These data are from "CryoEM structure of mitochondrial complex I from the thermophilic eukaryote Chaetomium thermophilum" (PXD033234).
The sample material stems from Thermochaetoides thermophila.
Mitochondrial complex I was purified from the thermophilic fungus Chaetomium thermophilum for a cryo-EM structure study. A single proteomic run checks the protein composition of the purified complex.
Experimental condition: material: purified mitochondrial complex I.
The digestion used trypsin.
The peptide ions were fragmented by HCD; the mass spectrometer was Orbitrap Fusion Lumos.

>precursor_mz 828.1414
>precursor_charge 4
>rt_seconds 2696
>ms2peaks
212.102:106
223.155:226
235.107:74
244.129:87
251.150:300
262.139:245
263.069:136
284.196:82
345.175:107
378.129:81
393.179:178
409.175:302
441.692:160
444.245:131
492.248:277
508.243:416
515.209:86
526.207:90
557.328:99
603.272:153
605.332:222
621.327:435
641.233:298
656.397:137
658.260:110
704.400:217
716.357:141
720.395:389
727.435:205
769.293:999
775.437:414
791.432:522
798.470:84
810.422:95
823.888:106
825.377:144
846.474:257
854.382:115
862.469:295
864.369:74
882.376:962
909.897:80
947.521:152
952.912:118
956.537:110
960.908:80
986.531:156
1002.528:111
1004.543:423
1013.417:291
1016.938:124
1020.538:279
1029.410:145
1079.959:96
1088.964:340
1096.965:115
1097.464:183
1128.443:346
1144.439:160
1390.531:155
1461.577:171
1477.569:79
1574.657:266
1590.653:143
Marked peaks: 262.139 y2 +DK, 393.179 y3 +M, 492.248 y4 +V, 605.332 y5 +I, 704.400 y6 +V, 775.437 y7 +A, 846.474 y8 +A, 947.521 y9 +T, 1004.543 y10 +G, 251.150 b2 +HI, 526.207 b4 +C(+57.02)D, 641.233 b5 +D, 769.293 b6 +Q, 882.376 b7 +L, 441.692 b7++, 1029.410 b8 +M(+15.99), 515.209 b8++, 1144.439 b9 +D, 1477.569 b12 +FDA, 1590.653 b13 +L, 960.908 b16++ +KDS, 1096.965 b19++ +QSG, 244.129 y2-H2O, 986.531 y10-H2O, 864.369 b7-H2O, 223.155 a2, 854.382 a7, 823.888 parent-NH3++++, 263.069 M(+15.99)D internal, 284.196 AVI internal, 378.129 DFD internal, 444.245 LKDS internal, 1097.464 b19++ isotope
Top hit: HIC(+57.02)DDQLM(+15.99)DFDALKDSQSGLGTAAVIVMDK, about even; or HIC(+57.02)DDQLMDFDALKDSQSGLGTAAVIVM(+15.99)DK, about even
Source protein: NADH dehydrogenase [ubiquinone] flavoprotein 1, mitochondrial (CTHT_0040970, G0SA46)
Organism: Chaetomium thermophilum
Precursor neutral mass: 3308.536 Da